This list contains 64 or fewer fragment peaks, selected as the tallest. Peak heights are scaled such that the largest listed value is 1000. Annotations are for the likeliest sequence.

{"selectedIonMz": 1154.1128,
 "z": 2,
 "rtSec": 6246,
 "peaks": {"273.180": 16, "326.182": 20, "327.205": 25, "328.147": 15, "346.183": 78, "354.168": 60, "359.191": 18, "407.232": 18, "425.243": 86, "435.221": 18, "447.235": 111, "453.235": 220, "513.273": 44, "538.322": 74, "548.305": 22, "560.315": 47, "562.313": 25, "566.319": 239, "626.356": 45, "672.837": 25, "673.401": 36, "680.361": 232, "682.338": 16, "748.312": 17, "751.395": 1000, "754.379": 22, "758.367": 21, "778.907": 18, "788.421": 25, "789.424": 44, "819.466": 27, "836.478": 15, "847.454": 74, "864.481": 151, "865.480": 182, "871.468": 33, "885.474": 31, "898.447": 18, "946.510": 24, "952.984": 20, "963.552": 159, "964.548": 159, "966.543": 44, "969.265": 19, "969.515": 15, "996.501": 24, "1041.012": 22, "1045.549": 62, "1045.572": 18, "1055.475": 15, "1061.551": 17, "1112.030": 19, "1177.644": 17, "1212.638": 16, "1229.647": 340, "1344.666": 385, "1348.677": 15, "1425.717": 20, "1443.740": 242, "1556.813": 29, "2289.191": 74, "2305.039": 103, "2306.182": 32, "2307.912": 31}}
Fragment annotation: 327.205 (internal VIN) | 346.183 (y3) | 354.168 (b3) | 435.221 (b4-H2O) | 447.235 (y4) | 453.235 (b4) | 538.322 (a5) | 548.305 (b5-H2O) | 560.315 (y5) | 566.319 (b5) | 672.837 (y13++) | 673.401 (y6) | 680.361 (b6) | 751.395 (b7) | 778.907 (y15++) | 788.421 (y7) | 847.454 (b8-NH3) | 864.481 (b8) | 871.468 (y17++) | 946.510 (b9-NH3) | 963.552 (b9) | 964.548 (b9 isotope) | 1045.572 (y10) | 1061.551 (b10-NH3) | 1212.638 (y12-NH3) | 1229.647 (y12) | 1344.666 (y13) | 1425.717 (y14-H2O) | 1443.740 (y14) | 1556.813 (y15)
Peptide: (-17.03)-QLEVINAIVDPSGSLDLLTGNR
Match confidence: confident
PTMs: cyclisation to pyroglutamate on the N-terminus
Molecular formula: C100H167N27O35
Calculated monoisotopic mass: 2306.2118 Da
Species: Homo sapiens
Measured neutral mass: 2306.211 Da
Stretches of unproven order: Q1-E3, P11-S12, G13-L15, G20-R22

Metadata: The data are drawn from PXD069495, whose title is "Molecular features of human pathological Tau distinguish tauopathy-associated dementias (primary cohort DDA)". The sample was sourced from Homo sapiens. Recorded for this sample: material: cerebral cortex; clinical group: chronic traumatic encephalopathy; extract: sarkosyl-insoluble fraction. The protein sample was treated with trypsin for digestion. Acquisition was done on timsTOF Pro.